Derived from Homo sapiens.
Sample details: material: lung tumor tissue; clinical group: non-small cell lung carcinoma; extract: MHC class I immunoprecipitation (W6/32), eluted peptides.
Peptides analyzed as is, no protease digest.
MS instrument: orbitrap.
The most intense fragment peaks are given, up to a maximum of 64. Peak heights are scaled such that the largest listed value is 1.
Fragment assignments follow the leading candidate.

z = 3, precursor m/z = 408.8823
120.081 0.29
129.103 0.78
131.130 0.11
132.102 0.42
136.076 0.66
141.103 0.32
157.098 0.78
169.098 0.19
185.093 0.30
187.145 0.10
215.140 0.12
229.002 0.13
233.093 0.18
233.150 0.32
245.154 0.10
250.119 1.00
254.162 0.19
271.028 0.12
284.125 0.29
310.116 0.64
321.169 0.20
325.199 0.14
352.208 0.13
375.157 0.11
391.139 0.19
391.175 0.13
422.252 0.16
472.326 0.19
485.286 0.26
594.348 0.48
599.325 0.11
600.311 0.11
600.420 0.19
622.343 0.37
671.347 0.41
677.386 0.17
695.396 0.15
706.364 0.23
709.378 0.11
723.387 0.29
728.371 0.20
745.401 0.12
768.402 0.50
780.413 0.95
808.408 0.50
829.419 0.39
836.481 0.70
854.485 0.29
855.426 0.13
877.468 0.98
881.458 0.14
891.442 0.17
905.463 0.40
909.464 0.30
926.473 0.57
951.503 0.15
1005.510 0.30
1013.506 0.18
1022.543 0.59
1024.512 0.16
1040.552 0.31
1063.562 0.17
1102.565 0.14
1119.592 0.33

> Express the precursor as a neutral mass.
From (m/z − 1.00728) × 3 we get 1223.625 Da.

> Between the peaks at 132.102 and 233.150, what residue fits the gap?
Peak-to-peak difference 101.048; matches threonine (T), residue mass 101.048.

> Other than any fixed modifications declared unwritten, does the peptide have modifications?
No, none.

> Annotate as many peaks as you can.
  132.102 y(1)
  157.098 a(2)
  185.093 b(2)
  215.140 y(2)-H2O
  233.150 y(2)
  284.125 internal PAD
  485.286 internal LRTN
  723.387 b(7)-H2O
  836.481 y(7)-H2O
  854.485 y(7)
  951.503 y(8)-H2O
  1022.543 y(9)-H2O
  1040.552 y(9)
  1119.592 y(10)-H2O

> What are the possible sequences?
#1 SPADLRTNHTL | 99%

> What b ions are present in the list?
b2.